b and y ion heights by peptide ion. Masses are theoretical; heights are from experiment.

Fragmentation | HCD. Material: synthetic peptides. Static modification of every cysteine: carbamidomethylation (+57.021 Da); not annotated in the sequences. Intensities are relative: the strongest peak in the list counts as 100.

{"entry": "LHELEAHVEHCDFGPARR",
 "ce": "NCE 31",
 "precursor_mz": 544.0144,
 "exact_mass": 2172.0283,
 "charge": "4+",
 "peakList": {"175.119": [13, "y1"],"250.159": [4, "y4^2+"],"251.150": [73, "b2"],"278.669": [4, "y5^2+"],"352.204": [100, "y6^2+"],"372.510": [4, "y9^3+"],"380.193": [21, "b3"],"409.717": [2, "y7^2+"],"415.711": [12, "b7^2+"],"448.547": [6, "y11^3+"],"489.732": [8, "y8^2+"],"493.277": [1, "b4"],"494.234": [16, "y12^3+"],"499.310": [1, "y4"],"517.913": [25, "y13^3+"],"529.767": [1, "b9^2+"],"556.331": [2, "y5"],"558.262": [32, "y9^2+"],"560.927": [7, "y14^3+"],"598.622": [23, "y15^3+"],"622.320": [7, "b5"],"622.783": [45, "y10^2+"],"641.636": [55, "y16^3+"],"672.317": [57, "y11^2+"],"687.322": [15, "y17^3+"],"693.357": [15, "b6"],"703.400": [13, "y6"],"735.825": [11, "b12^2+"],"740.847": [18, "y12^2+"],"776.365": [15, "y13^2+"],"830.416": [4, "b7"],"840.887": [17, "y14^2+"],"897.429": [2, "y15^2+"]}}

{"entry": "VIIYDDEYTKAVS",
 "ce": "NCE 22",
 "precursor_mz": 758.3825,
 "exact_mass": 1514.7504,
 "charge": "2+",
 "peakList": {"106.050": [3, "y1"],"205.118": [14, "y2"],"213.160": [76, "b2"],"276.155": [2, "y3"],"326.244": [33, "b3"],"404.250": [7, "y4"],"489.307": [5, "b4"],"505.298": [6, "y5"],"595.764": [2, "y10^2+"],"604.334": [4, "b5"],"620.808": [44, "b10^2+"],"652.306": [12, "y11^2+"],"656.327": [100, "b11^2+"],"668.361": [6, "y6"],"705.861": [16, "b12^2+"],"708.848": [1, "y12^2+"],"719.361": [2, "b6"],"797.404": [3, "y7"],"848.404": [3, "b7"],"912.431": [7, "y8"],"1011.467": [4, "b8"],"1027.458": [17, "y9"],"1112.515": [8, "b9"],"1190.521": [32, "y10"],"1240.610": [7, "b10"],"1303.605": [27, "y11"],"1311.647": [48, "b11"],"1410.715": [2, "b12"],"1416.689": [1, "y12"]}}

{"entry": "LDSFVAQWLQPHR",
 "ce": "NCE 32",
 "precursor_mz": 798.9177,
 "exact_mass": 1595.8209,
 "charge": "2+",
 "peakList": {"175.119": [21, "y1"],"229.118": [21, "b2"],"312.178": [5, "y2"],"316.150": [26, "b3"],"409.231": [88, "y3"],"463.219": [8, "b4"],"482.759": [1, "y7^2+"],"518.278": [3, "y8^2+"],"537.289": [30, "y4"],"562.287": [5, "b5"],"567.812": [2, "y9^2+"],"633.324": [4, "b6"],"641.346": [1, "y10^2+"],"650.373": [37, "y5"],"684.862": [1, "y11^2+"],"742.376": [1, "y12^2+"],"761.383": [4, "b7"],"836.453": [51, "y6"],"947.462": [12, "b8"],"964.511": [46, "y7"],"1035.548": [100, "y8"],"1060.546": [3, "b9"],"1134.617": [30, "y9"],"1188.605": [1, "b10"],"1281.685": [4, "y10"],"1368.717": [4, "y11"],"1483.744": [2, "y12"]}}

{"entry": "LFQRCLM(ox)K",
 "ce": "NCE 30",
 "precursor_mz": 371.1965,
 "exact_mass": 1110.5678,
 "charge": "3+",
 "peakList": {"147.113": [61, "y1"],"261.160": [4, "b2"],"294.148": [24, "y2"],"353.179": [8, "b5^2+"],"407.232": [2, "y3"],"426.215": [50, "y6^2+"],"499.749": [100, "y7^2+"],"567.263": [3, "y4"],"705.350": [55, "b5"],"723.364": [16, "y5"],"851.423": [3, "y6"]}}

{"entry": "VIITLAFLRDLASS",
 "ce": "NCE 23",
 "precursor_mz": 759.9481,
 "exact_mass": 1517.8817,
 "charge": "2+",
 "peakList": {"106.050": [12, "y1"],"193.082": [43, "y2"],"213.160": [51, "b2"],"264.119": [25, "y3"],"326.244": [32, "b3"],"427.292": [37, "b4"],"648.331": [49, "y6"],"663.911": [33, "b12^2+"],"707.427": [44, "b13^2+"],"761.415": [38, "y7"],"908.484": [51, "y8"],"979.521": [100, "y9"],"1027.666": [31, "b9"],"1193.652": [37, "y11"],"1255.777": [42, "b11"]}}

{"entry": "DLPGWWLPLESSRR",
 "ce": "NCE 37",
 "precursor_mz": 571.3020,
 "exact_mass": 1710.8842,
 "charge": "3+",
 "peakList": {"175.119": [21, "y1"],"229.118": [9, "b2"],"253.146": [4, "y4^2+"],"317.667": [1, "y5^2+"],"331.220": [1, "y2"],"374.209": [1, "y6^2+"],"418.252": [1, "y3"],"422.735": [67, "y7^2+"],"479.277": [39, "y8^2+"],"505.284": [10, "y4"],"572.317": [57, "y9^2+"],"634.327": [4, "y5"],"665.357": [38, "y10^2+"],"693.867": [100, "y11^2+"],"742.394": [56, "y12^2+"],"747.411": [3, "y6"],"844.464": [37, "y7"],"957.548": [6, "y8"],"1143.627": [2, "y9"]}}

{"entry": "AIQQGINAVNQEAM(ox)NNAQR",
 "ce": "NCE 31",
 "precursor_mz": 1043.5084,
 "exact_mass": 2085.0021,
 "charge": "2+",
 "peakList": {"175.119": [28, "y1"],"185.128": [24, "b2"],"303.178": [16, "y2"],"313.187": [36, "b3"],"374.215": [19, "y3"],"441.246": [13, "b4"],"488.258": [20, "y4"],"498.267": [46, "b5"],"602.300": [31, "y5"],"611.351": [13, "b6"],"725.394": [7, "b7"],"749.336": [24, "y6"],"796.431": [24, "b8"],"820.373": [43, "y7"],"895.500": [6, "b9"],"949.416": [30, "y8"],"951.448": [3, "y17^2+"],"1077.474": [25, "y9"],"1137.601": [3, "b11"],"1191.517": [100, "y10"],"1290.586": [46, "y11"],"1361.623": [31, "y12"],"1475.666": [62, "y13"],"1588.750": [10, "y14"],"1645.771": [22, "y15"],"1773.830": [7, "y16"]}}

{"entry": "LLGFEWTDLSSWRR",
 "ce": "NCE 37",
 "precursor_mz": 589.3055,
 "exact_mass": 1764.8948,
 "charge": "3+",
 "peakList": {"175.119": [17, "y1"],"227.175": [12, "b2"],"284.197": [5, "b3"],"331.220": [1, "y2"],"346.185": [1, "y5^2+"],"402.727": [39, "y6^2+"],"460.241": [3, "y7^2+"],"510.765": [6, "y8^2+"],"603.804": [29, "y9^2+"],"668.326": [18, "y10^2+"],"691.363": [3, "y5"],"741.860": [10, "y11^2+"],"770.371": [100, "y12^2+"],"804.448": [10, "y6"],"826.913": [23, "y13^2+"],"919.474": [3, "y7"],"1020.522": [3, "y8"],"1206.601": [1, "y9"],"1335.644": [1, "y10"]}}

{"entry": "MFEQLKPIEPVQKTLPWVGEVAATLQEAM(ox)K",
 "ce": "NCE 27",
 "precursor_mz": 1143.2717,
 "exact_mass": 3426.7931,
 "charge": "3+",
 "peakList": {"294.148": [12, "y2"],"365.185": [11, "y3"],"408.159": [13, "b3"],"536.217": [46, "b4"],"622.286": [11, "y5"],"649.301": [84, "b5"],"735.371": [13, "y6"],"777.396": [25, "b6"],"784.929": [12, "b13^2+"],"823.416": [46, "y15^2+"],"835.453": [34, "b14^2+"],"891.995": [81, "b15^2+"],"907.455": [25, "y8"],"978.492": [41, "y9"],"1077.561": [17, "y10"],"1083.095": [32, "b18^2+"],"1116.576": [62, "b9"],"1156.620": [13, "y21^2+"],"1206.604": [17, "y11"],"1225.661": [16, "b21^2+"],"1263.625": [72, "y12"],"1312.697": [14, "b11"],"1326.209": [66, "y24^2+"],"1362.693": [27, "y13"],"1440.755": [14, "b12"],"1645.825": [100, "y15"],"1782.982": [19, "b15"]}}

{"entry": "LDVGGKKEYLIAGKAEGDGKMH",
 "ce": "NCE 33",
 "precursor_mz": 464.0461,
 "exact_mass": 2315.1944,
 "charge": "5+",
 "peakList": {"156.077": [100, "y1"],"208.110": [1, "y3^2+"],"229.118": [16, "b2"],"236.620": [14, "y4^2+"],"287.117": [13, "y2"],"322.645": [2, "y6^2+"],"324.824": [1, "y9^3+"],"367.510": [2, "y11^3+"],"415.212": [2, "y3"],"422.685": [1, "y8^2+"],"472.234": [9, "y4"],"486.732": [7, "y9^2+"],"515.243": [13, "y10^2+"],"550.761": [33, "y11^2+"],"570.325": [2, "b6"],"587.261": [2, "y5"],"607.303": [15, "y12^2+"],"608.850": [2, "b11^2+"],"644.282": [15, "y6"],"663.679": [12, "y19^3+"],"663.845": [2, "y13^2+"],"773.325": [7, "y7"],"809.898": [2, "y15^2+"],"844.362": [13, "y8"],"990.525": [2, "b9"],"1029.478": [2, "y10"],"1100.515": [2, "y11"]}}

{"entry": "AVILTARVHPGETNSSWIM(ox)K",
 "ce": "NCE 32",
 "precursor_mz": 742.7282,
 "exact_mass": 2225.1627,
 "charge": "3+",
 "peakList": {"147.113": [48, "y1"],"171.113": [51, "b2"],"284.197": [42, "b3"],"294.148": [44, "y2"],"407.232": [15, "y3"],"481.301": [8, "b9^2+"],"633.295": [41, "y11^2+"],"767.376": [6, "y6"],"773.920": [17, "b15^2+"],"817.436": [29, "b16^2+"],"824.535": [22, "b8"],"881.419": [12, "y7"],"910.476": [16, "b17^2+"],"915.452": [36, "y16^2+"],"961.594": [100, "b9"],"971.994": [35, "y17^2+"],"982.466": [13, "y8"],"1028.536": [20, "y18^2+"],"1168.530": [9, "y10"],"1265.583": [14, "y11"]}}

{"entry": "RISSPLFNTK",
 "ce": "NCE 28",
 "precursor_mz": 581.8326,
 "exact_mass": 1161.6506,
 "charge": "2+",
 "peakList": {"147.113": [33, "y1"],"248.160": [56, "y2"],"270.192": [3, "b2"],"271.158": [5, "b5^2+"],"327.700": [2, "b6^2+"],"357.224": [3, "b3"],"362.203": [37, "y3"],"401.235": [7, "b7^2+"],"444.257": [21, "b4"],"458.256": [4, "b8^2+"],"508.780": [20, "b9^2+"],"509.272": [33, "y4"],"654.393": [100, "b6"],"719.409": [10, "y6"],"801.462": [91, "b7"],"806.441": [3, "y7"],"893.473": [6, "y8"],"915.505": [78, "b8"],"1006.557": [7, "y9"],"1016.552": [33, "b9"]}}

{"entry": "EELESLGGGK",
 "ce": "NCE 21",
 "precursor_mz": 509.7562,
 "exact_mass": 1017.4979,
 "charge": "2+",
 "peakList": {"147.113": [1, "y1"],"204.134": [3, "y2"],"259.092": [24, "b2"],"261.156": [9, "y3"],"318.177": [48, "y4"],"324.172": [1, "y7^2+"],"372.177": [3, "b3"],"380.714": [43, "y8^2+"],"431.261": [21, "y5"],"445.235": [1, "y9^2+"],"518.293": [100, "y6"],"588.251": [1, "b5"],"647.336": [60, "y7"],"701.335": [1, "b6"],"758.357": [1, "b7"],"760.420": [37, "y8"],"889.463": [1, "y9"]}}

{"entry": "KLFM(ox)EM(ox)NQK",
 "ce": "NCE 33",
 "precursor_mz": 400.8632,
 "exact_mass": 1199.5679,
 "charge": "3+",
 "peakList": {"147.113": [100, "y1"],"195.111": [18, "y3^2+"],"242.186": [24, "b2"],"275.171": [22, "y2"],"389.214": [50, "y3"],"389.255": [82, "b3"],"665.292": [20, "y5"]}}